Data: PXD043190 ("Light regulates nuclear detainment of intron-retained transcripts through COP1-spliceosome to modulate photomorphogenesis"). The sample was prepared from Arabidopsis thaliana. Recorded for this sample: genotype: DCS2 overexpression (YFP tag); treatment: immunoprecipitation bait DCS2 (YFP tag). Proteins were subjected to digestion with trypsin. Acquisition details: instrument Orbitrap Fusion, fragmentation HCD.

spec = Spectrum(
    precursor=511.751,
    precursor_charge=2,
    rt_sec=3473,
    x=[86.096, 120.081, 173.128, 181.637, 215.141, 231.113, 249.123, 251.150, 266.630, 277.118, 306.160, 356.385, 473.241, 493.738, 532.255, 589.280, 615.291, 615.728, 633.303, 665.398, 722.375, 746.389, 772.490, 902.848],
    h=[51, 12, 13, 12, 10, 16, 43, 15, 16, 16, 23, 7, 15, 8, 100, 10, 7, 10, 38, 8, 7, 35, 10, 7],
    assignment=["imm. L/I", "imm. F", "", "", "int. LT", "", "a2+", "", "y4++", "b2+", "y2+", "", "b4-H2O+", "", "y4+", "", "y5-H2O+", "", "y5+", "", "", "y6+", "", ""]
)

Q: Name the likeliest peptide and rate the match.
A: EFLTPEMR (0.98)